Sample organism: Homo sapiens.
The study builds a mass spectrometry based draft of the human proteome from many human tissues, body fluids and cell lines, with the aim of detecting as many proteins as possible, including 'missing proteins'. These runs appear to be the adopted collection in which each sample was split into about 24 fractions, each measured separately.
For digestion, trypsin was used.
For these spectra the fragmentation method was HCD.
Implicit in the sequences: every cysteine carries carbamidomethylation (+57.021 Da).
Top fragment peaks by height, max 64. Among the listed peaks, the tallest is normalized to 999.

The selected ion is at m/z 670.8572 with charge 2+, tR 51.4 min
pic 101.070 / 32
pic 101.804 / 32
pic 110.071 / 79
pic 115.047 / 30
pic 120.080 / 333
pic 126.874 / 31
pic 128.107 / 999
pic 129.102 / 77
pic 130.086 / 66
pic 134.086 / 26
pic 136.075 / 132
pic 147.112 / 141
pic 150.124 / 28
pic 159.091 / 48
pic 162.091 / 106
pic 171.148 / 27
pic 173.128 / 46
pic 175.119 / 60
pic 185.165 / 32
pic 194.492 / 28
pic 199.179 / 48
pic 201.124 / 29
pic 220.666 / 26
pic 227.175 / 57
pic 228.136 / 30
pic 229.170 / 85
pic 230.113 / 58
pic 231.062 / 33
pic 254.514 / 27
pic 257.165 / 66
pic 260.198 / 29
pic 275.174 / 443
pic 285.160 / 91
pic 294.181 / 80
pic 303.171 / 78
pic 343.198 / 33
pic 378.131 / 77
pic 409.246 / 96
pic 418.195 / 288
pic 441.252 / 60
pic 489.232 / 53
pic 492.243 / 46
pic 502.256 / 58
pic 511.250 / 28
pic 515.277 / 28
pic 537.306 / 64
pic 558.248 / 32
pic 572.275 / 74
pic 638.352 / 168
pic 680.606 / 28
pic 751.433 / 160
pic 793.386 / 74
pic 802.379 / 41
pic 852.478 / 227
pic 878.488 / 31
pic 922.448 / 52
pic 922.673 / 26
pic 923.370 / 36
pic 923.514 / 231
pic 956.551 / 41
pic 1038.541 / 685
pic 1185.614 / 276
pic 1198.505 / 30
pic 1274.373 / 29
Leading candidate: (+42.01)-LFDATLTQYVK - 0.99
Mods: acetylation on the N-terminus
Monoisotopic mass: 1339.7024 Da
Cleavages seen: 9 of 10
Protein: Tetratricopeptide repeat protein 38 (TTC38, Q5R3I4)
Residues: 30-40
Protein's organism: Homo sapiens
Residues the ladder does not order: Y9-V10
Matched peaks:
128.107 → a1+
1038.541 → y9+
275.174 → a2+
120.080 → F immonium
418.195 → b3+
1185.614 → y10+
923.514 → y8+
852.478 → y7+
638.352 → y5+
751.433 → y6+
147.112 → y1+
136.075 → Y immonium
409.246 → y3+
285.160 → b2-H2O+
303.171 → b2+
129.102 → y1-H2O+
572.275 → b5-H2O+
130.086 → y1-NH3+
537.306 → y4+
230.113 → internal TQ
489.232 → b4+
492.243 → internal TQYV
343.198 → internal LTQ
101.070 → Q immonium